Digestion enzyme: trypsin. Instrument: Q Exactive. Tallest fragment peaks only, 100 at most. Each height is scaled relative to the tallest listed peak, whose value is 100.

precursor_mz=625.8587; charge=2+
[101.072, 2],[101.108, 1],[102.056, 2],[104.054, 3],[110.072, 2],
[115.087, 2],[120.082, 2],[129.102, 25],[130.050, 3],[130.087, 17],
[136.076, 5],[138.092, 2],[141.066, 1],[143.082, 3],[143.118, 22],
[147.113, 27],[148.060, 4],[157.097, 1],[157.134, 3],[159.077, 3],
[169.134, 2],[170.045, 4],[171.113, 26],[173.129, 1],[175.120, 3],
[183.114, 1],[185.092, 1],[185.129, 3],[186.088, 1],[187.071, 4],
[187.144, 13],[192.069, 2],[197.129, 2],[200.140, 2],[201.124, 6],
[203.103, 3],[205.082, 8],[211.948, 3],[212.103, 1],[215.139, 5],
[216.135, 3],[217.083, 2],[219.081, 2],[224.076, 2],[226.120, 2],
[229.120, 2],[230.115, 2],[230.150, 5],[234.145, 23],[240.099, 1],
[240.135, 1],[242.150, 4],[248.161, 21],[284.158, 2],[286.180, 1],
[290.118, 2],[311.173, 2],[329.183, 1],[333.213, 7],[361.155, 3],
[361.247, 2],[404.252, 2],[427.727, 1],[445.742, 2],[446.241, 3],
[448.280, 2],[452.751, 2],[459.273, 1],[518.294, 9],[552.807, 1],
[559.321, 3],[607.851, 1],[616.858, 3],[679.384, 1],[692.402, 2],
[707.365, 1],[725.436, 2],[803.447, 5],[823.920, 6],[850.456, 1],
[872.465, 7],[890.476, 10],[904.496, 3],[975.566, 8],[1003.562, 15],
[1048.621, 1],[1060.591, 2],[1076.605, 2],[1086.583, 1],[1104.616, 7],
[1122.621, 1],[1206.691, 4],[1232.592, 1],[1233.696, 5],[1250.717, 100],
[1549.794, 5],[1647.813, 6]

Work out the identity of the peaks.
y1 147.113
y2 248.161
y3 361.247
y4 448.280
y6 692.402
y9 1048.621
b2 203.103
b4 446.241
b5 559.321
b7 803.447
b8 890.476
b8++ 445.742
b9 1003.562
b10 1104.616
b10++ 552.807
y1-H2O 129.102
y1-NH3 130.087
y2-H2O 230.150
b2-H2O 185.092
b8-H2O 872.465
b10-H2O 1086.583
a9 975.566
precursor-H2O++ 616.858
precursor 1250.717
immonium K 101.108
immonium F 120.082

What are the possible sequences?
* TTSRLPFSLTK, 0.99

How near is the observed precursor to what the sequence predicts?
The calculated value is m/z 625.8588, and the resulting error is -0.2 ppm.

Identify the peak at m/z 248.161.
The signal at m/z 248.161 is annotated y2: the last 2 residues (TK), charge 1+.

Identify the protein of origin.
Probable ATP-dependent helicase YpvA (ypvA, P50831), residues 2 to 12.